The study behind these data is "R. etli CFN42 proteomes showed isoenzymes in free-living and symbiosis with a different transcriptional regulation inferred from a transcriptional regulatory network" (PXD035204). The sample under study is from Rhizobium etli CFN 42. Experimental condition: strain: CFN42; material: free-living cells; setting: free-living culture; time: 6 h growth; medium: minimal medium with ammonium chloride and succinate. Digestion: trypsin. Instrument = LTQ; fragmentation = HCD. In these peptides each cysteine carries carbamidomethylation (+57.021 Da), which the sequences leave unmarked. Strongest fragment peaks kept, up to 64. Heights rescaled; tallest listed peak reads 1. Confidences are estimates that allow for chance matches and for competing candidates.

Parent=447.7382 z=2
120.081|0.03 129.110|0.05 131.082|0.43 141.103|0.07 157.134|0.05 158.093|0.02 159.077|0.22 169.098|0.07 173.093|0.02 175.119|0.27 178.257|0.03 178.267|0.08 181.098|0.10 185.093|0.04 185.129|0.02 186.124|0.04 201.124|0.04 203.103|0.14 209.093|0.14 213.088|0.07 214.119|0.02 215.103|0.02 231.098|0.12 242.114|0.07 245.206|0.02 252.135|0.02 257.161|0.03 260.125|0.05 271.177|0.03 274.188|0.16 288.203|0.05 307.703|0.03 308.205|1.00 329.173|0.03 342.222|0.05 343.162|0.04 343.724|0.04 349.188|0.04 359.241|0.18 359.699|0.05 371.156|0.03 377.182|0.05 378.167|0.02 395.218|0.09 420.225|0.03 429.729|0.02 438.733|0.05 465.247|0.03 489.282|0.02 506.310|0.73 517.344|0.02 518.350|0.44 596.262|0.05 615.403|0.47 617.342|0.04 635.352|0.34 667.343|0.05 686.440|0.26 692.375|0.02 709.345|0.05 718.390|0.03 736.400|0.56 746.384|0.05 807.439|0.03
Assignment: SATEFALR 99%
PTMs: none
Mass error: +1.3 ppm
Bonds covered: 7 of 7
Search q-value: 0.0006
Protein: Peptidoglycan binding protein (LysM domain involved in cell wall degradation) (RHE_CH01416, Q2KAB7)
Protein positions: 520-527
Protein's organism: Rhizobium etli
Precursor neutral mass: 893.462 Da
Residues the ladder does not order: none
Ion assignments: {"imm. F": 120.081, "a_2": 131.082, "internal AL-CO": 157.134, "y_1-NH3": 158.093, "b_2": 159.077, "internal AT": 173.093, "y_1": 175.119, "internal AL": 185.129, "internal TE-CO": 203.103, "internal TE-H2O": 213.088, "internal TE": 231.098, "b_3-H2O": 242.114, "b_3": 260.125, "y_2-NH3": 271.177, "y_2": 288.203, "y_3": 359.241, "y_6-H2O^2": 359.699, "b_4-H2O": 371.156, "internal TEF": 378.167, "y_7-H2O^2": 395.218, "precursor-H2O^2": 438.733, "y_4-NH3": 489.282, "y_4": 506.310, "y_5-H2O": 617.342, "y_5": 635.352, "y_6-H2O": 718.390, "y_6": 736.400, "y_7": 807.439}